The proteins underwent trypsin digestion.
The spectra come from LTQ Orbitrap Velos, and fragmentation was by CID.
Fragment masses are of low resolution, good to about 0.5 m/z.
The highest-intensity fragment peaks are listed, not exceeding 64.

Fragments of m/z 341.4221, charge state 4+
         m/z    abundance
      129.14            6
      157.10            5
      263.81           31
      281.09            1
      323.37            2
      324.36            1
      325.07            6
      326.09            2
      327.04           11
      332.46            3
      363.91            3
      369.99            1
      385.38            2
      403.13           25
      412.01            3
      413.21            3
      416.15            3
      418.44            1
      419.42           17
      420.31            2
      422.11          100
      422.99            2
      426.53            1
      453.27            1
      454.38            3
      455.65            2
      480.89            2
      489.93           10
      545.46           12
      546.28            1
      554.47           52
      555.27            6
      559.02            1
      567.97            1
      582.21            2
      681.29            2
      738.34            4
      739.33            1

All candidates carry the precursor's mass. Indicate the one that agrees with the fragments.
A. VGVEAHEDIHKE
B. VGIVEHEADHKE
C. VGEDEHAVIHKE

Best fit: A
Counting the matched b and y ions gives 12 for A, 6 for B and 8 for C.

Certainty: almost certain
Assignments:
263.81: y4^2
454.38: y7^2
489.93: y8^2
327.04: y8^3
554.47: y9^2
403.13: y10^3
422.11: y11^3
157.10: b2
419.42: b8^2
545.46: y9-H2O^2
129.14: a2